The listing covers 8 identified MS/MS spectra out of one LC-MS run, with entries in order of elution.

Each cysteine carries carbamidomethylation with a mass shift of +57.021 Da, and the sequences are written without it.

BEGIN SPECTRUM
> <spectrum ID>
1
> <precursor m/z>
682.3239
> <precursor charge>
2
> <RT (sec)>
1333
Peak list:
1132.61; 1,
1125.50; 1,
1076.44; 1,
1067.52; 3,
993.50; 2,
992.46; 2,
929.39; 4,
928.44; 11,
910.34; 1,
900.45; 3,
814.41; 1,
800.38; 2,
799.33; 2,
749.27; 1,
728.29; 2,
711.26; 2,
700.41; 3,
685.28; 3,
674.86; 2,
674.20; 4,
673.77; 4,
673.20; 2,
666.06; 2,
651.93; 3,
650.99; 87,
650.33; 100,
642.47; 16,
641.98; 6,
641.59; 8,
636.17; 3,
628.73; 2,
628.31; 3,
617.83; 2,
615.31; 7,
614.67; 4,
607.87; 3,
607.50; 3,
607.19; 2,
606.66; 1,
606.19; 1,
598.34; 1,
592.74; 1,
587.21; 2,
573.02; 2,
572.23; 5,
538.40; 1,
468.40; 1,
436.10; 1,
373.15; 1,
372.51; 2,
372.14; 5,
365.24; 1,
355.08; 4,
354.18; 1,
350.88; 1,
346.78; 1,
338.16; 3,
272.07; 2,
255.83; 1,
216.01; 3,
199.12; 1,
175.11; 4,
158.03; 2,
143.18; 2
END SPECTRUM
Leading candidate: NTRNEIAEM[Oxidation]NR [0.90]
Assigned peaks:
175.11 y1
636.17 y5
216.01 b2
372.14 b3
615.31 b5
928.44 b8
158.03 y1-NH3
272.07 y2-NH3
355.08 b3-NH3
700.41 a6
900.45 a8
929.39 b8 iso1

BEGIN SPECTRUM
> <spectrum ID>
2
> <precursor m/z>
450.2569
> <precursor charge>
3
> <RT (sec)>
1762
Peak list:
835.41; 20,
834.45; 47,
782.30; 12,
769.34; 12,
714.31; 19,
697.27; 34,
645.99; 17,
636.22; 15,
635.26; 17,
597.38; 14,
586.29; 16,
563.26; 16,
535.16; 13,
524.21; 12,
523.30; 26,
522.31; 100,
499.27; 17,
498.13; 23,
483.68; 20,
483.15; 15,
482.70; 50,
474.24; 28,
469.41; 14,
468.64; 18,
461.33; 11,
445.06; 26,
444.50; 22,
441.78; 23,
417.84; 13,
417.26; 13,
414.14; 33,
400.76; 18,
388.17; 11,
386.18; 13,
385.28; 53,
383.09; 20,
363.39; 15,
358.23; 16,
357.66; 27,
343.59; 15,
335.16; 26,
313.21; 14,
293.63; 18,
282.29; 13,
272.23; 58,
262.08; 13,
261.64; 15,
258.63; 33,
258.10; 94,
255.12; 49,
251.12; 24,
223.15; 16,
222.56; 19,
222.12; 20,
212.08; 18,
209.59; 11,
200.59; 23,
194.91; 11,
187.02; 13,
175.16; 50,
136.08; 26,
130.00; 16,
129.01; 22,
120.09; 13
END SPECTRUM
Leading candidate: RRSDAQIHIPR [0.99]
Assigned peaks:
175.16 y1
272.23 y2
385.28 y3
522.31 y4
834.45 y7
417.84 y7++
313.21 b2
258.10 b4++
586.29 b5
293.63 b5++
714.31 b6
357.66 b6++
414.14 b7++
482.70 b8++
255.12 y2-NH3 or y6+++
444.50 parent-H2O+++
386.18 y3 iso1
523.30 y4 iso1
835.41 y7 iso1

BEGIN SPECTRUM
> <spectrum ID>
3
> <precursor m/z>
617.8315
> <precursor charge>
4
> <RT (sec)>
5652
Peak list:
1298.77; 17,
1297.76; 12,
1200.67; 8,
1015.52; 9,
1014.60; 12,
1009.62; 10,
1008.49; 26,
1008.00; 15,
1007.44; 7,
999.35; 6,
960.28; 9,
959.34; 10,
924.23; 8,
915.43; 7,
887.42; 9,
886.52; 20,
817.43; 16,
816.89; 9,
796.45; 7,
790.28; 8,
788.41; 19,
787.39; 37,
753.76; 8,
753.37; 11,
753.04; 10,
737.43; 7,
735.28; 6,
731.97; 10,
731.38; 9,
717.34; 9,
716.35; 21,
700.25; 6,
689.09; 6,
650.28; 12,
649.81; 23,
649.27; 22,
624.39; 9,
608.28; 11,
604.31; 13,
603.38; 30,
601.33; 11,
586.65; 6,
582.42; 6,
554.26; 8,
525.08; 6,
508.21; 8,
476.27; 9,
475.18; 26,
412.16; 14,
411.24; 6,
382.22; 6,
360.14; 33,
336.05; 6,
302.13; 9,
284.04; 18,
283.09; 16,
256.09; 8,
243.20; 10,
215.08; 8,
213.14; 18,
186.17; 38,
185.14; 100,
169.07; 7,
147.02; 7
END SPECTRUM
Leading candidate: VIGGKPANVGDYPWQVAIKDGQR [0.99]
Assigned peaks:
360.14 y3
475.18 y4
603.38 y5
302.13 y5++
716.35 y6
787.39 y7
886.52 y8
1014.60 y9
1200.67 y10
1297.76 y11
649.81 y11++
731.38 y12++
816.89 y14++
959.34 y17++
1008.00 y18++
753.04 y21+++
213.14 b2
737.43 b8
1008.49 b11
185.14 a2
476.27 y4 iso1
604.31 y5 iso1
717.34 y6 iso1
887.42 y8 iso1
1009.62 b11 iso1
1015.52 y9 iso1

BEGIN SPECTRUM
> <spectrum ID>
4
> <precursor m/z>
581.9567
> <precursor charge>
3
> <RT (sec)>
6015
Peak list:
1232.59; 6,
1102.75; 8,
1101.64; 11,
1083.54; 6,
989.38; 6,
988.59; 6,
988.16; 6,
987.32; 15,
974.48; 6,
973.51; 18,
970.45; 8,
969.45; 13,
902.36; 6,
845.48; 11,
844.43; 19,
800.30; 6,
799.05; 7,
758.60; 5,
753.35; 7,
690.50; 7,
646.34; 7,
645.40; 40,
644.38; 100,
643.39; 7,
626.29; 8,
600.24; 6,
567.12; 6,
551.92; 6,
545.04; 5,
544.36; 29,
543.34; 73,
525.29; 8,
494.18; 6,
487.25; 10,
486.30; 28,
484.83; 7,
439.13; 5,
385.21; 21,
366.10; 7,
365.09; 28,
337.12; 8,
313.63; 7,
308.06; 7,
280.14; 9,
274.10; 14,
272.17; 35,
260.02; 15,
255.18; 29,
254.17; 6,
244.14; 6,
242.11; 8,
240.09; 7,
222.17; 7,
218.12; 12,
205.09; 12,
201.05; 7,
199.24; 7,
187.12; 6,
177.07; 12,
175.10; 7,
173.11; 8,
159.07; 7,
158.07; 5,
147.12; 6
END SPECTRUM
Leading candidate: FGCFMKESITGTLPR [0.99]
Assigned peaks:
175.10 y1
272.17 y2
385.21 y3
486.30 y4
543.34 y5
644.38 y6
844.43 y8
973.51 y9
1101.64 y10
1232.59 y11
690.50 y12++
799.05 y14++
205.09 b2
365.09 b3
987.32 b8
158.07 y1-NH3
254.17 y2-H2O
255.18 y2-NH3
525.29 y5-H2O
187.12 b2-H2O
753.35 b6-H2O
969.45 b8-H2O
177.07 a2
337.12 a3
626.29 y6-H2O or b5-NH3
366.10 b3 iso1
544.36 y5 iso1
645.40 y6 iso1
845.48 y8 iso1
970.45 b8-H2O iso1
974.48 y9 iso1
988.16 b8 iso1
1102.75 y10 iso1

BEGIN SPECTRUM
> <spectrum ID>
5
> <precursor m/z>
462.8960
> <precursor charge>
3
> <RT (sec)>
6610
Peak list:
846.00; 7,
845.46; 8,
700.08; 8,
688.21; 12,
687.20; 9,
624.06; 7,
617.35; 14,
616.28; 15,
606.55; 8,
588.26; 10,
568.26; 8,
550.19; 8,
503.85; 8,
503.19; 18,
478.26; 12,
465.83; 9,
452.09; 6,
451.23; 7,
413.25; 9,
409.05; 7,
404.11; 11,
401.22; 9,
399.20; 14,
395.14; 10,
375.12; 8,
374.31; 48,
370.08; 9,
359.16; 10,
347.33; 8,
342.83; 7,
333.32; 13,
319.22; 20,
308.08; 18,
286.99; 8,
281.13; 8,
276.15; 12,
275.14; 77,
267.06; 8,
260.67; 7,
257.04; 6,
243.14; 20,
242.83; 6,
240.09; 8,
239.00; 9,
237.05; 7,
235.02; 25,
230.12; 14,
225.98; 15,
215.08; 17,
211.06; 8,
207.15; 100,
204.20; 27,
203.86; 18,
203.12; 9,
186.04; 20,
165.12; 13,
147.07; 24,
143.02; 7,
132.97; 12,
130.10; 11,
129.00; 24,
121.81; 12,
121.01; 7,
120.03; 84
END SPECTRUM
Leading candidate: SFFCSAALEVAGK [0.99]
Assigned peaks:
147.07 y1
204.20 y2
275.14 y3
374.31 y4
503.19 y5
616.28 y6
687.20 y7
845.46 y9
235.02 b2
700.08 b6
129.00 y1-H2O
186.04 y2-H2O
257.04 y3-H2O
207.15 a2
120.03 imm F
375.12 y4 iso1

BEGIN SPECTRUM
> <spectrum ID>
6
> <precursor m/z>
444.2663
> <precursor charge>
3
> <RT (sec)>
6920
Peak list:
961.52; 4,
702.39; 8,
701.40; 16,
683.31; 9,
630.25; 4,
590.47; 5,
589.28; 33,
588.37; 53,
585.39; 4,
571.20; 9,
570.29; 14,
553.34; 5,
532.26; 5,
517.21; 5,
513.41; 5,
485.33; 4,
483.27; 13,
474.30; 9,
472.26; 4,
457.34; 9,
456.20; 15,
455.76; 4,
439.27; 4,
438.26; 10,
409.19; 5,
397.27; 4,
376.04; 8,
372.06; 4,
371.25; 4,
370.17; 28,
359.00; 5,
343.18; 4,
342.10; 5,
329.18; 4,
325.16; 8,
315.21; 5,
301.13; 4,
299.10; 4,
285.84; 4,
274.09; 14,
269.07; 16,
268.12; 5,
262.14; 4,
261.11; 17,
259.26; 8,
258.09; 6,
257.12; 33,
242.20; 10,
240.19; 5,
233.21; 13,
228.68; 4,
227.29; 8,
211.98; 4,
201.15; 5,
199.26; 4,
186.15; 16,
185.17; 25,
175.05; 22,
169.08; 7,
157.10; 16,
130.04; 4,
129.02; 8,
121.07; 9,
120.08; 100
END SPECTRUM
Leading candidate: LAGQIFLGGSIVR [0.99]
Assigned peaks:
175.05 y1
274.09 y2
474.30 y4
588.37 y6
701.40 y7
961.52 y9
185.17 b2
242.20 b3
370.17 b4
483.27 b5
630.25 b6
257.12 y2-NH3
456.20 y4-H2O
157.10 a2 or y1-H2O
438.26 parent-H2O+++
120.08 imm F
371.25 b4 iso1
702.39 y7 iso1

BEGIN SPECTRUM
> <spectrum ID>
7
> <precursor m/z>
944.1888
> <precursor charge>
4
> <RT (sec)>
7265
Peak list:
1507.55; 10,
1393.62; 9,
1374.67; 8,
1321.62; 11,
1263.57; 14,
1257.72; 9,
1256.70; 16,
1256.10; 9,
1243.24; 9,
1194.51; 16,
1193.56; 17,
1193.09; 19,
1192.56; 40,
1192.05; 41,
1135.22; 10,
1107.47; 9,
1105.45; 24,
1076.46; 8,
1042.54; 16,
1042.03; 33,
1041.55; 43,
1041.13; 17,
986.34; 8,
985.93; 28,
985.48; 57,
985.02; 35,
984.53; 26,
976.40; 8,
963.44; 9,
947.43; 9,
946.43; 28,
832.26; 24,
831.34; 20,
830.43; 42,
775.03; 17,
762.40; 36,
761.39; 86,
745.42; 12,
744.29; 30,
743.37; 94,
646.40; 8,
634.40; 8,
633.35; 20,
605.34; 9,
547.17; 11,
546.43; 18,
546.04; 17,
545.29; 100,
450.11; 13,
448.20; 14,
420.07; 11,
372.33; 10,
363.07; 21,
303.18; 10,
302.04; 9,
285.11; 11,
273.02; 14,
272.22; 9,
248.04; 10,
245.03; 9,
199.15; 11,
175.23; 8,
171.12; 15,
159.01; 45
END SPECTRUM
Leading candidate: YRSLLQPSKFGGTICSGDIWDEASCDSPTPCLR [0.99]
Assigned peaks:
175.23 y1
448.20 y3
545.29 y4
646.40 y5
743.37 y6
830.43 y7
1105.45 y9
1192.56 y10
1263.57 y11
1507.55 y13
633.35 b5
761.39 b6
775.03 b14++
984.53 b18++
1041.13 b19++
1192.05 b21++
1256.10 b22++
303.18 b2-NH3
605.34 a5
372.33 y6++ or b6-H2O++
159.01 imm W
634.40 b5 iso1
744.29 y6 iso1
762.40 b6 iso1
831.34 y7 iso1

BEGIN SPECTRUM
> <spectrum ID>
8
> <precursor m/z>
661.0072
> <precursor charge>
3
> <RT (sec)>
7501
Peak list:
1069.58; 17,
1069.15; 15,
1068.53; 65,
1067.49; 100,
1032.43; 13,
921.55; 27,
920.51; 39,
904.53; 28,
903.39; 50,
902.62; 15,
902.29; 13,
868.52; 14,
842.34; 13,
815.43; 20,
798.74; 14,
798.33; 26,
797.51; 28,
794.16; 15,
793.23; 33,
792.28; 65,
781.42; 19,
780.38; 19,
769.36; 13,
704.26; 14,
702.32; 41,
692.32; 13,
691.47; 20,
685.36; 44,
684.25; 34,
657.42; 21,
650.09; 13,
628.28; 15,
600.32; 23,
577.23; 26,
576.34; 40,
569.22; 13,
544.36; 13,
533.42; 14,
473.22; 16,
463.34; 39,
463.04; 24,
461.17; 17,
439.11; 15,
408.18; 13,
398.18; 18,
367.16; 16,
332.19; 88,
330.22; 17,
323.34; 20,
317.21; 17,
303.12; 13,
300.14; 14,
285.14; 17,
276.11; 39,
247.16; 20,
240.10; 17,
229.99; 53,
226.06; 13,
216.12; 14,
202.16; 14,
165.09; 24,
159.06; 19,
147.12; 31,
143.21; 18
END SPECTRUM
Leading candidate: TQSNTLGIVFQTDLMGQK [0.99]
Assigned peaks:
147.12 y1
332.19 y3
463.34 y4
576.34 y5
691.47 y6
792.28 y7
920.51 y8
1067.49 y9
229.99 b2
317.21 b3
702.32 b7
815.43 b8
300.14 b3-NH3
628.28 b6-NH3
684.25 b7-H2O
797.51 b8-H2O
202.16 a2
793.23 y7 iso1
921.55 y8 iso1
1068.53 y9 iso1

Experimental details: Taxonomy: Mus musculus. The digestion used trypsin. Fragments were measured at unit resolution, so match them within 0.5 m/z.